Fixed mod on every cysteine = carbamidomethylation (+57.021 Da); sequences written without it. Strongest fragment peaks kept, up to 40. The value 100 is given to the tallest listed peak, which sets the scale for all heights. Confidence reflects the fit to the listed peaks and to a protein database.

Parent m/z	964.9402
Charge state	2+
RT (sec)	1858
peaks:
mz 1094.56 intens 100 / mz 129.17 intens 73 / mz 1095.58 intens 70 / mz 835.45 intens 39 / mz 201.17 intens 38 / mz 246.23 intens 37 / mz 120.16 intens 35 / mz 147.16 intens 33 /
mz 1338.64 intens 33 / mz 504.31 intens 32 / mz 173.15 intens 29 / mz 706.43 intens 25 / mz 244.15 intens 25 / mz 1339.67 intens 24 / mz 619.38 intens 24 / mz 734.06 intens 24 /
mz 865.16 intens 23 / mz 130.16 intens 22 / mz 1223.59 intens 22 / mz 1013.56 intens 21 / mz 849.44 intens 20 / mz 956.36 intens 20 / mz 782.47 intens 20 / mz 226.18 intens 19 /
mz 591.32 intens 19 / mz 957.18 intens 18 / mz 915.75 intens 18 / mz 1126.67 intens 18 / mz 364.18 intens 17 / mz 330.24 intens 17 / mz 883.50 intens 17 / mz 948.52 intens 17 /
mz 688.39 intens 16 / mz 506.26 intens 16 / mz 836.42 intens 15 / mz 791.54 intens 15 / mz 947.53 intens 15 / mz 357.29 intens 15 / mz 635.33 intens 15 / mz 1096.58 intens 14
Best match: VTFDKDEPNTYDEEVK 99%
PTMs: none; Elemental formula: C84H125N19O33; Precursor mass error: -1.5 ppm; Backbone bonds with an ion: 13 of 15; Taxon: Exaiptasia diaphana; Measured neutral mass: 1927.866 Da
Ions assigned:
120.16,imm(F)
129.17,y1-18
147.16,y1
173.15,a2
201.17,b2
246.23,y2
330.24,b3-18
357.29,y3-18
504.31,y4
591.32,b5
619.38,y5
688.39,b6-18
706.43,b6
734.06,y12^2
782.47,y6
791.54,y13^2
835.45,b7
836.42,b7 M+1
865.16,y14^2
883.50,y7
915.75,y15^2
1094.56,y9
1095.58,y9 M+1
1223.59,y10
1338.64,y11
1339.67,y11 M+1

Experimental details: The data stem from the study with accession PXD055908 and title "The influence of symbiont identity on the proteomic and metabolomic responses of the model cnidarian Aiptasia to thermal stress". Sample: Exaiptasia diaphana. Host fraction separated from symbionts by centrifugation, freeze-dried; proteins from metabolite-extraction pellet by filter-aided prep (SDC, reduction, alkylation, trypsin), C18 desalting; nanoLC C18 gradient, Orbitrap Fusion Lumos DDA top-20 HCD, ion-trap MS2. Experimental condition: material: host tissue fraction (symbionts removed). Proteolytic enzyme: trypsin. How were the spectra acquired? On Orbitrap Fusion Lumos, using HCD. Fragment masses are of low resolution, good to about 0.5 m/z.